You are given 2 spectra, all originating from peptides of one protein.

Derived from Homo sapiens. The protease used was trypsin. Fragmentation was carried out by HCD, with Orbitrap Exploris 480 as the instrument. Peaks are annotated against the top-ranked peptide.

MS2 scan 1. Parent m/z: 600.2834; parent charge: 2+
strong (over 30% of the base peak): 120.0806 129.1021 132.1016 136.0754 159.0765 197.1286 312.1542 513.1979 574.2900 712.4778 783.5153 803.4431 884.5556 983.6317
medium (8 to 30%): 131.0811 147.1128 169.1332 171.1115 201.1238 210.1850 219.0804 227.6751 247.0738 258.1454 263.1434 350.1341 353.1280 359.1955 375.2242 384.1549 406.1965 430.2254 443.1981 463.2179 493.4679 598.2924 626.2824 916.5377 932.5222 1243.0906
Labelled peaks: 132.1016 (y1), 263.1434 (y2), 574.2900 (y5), 384.1549 (b3), 513.1979 (b4), 626.2824 (b5), 312.1542 (internal PVD), 350.1341 (internal GYE), 406.1965 (internal YEI), 443.1981 (internal PVDM), 463.2179 (internal GYEI), 136.0754 (Imm-Y)
Assignment: YGYEIPVDML [99%]

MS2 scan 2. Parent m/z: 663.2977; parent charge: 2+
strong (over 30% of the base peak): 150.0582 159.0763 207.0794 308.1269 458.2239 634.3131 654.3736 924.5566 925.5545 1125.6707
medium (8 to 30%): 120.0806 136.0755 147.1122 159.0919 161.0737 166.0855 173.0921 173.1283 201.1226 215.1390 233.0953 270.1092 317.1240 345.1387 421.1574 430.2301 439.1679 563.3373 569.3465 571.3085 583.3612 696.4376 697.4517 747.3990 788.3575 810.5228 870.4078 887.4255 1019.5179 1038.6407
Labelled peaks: 150.0582 (y1), 207.0794 (y2), 308.1269 (y3), 439.1679 (y4), 215.1390 (b2), 458.2239 (b4), 571.3085 (b5), 788.3575 (b7), 887.4255 (b8), 421.1574 (y4-H2O), 870.4078 (b8-NH3), 430.2301 (a4), 345.1387 (internal TEN)
Assignment: ITENIGC[Carbamidomethyl]VMTGM [99%]

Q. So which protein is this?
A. Proteasome subunit alpha type-6 (PSMA6, P60900).

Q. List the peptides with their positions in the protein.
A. ITENIGCVMTGM (72-83), YGYEIPVDML (105-114).

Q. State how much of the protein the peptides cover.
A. Sequence coverage: 22/246 residues, 9%.